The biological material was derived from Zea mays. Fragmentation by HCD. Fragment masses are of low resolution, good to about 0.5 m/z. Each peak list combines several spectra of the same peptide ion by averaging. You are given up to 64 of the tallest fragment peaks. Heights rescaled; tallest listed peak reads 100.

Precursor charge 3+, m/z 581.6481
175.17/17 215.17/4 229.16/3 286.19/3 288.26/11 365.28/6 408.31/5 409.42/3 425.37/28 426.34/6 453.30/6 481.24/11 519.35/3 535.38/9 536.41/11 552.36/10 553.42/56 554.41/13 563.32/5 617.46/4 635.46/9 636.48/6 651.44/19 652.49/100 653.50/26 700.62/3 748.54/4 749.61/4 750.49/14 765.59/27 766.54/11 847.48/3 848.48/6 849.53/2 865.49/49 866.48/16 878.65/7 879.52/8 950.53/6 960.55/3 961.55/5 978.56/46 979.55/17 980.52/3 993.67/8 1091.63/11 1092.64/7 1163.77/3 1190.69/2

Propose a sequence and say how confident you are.
- GGDNHVAVDLIVQHIR - 99%

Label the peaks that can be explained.
y5 at 652.49, y4 at 553.42, b9 at 865.49, b10 at 978.56, y3 at 425.37, y6 at 765.59, y5 M+1 at 653.50, y1 at 175.17, b10 M+1 at 979.55, b9 M+1 at 866.48, b8 at 750.49, y4 M+1 at 554.41, b11 at 1091.63, y4-NH3 at 536.41, y6 M+1 at 766.54, y2 at 288.26, b5 at 481.24, a6 at 552.36, y5-NH3 at 635.46, y4-H2O at 535.38, y8 at 993.67, y7 at 878.65, b9-NH3 at 848.48, a5 at 453.30, y3 M+1 at 426.34, b10-NH3 at 961.55, y3-NH3 at 408.31, b6-NH3 at 563.32, b9-H2O at 847.48, b10-H2O at 960.55, y12(2+) at 700.62, y10 at 1163.77, b9-NH3 M+1 at 849.53, b12 at 1190.69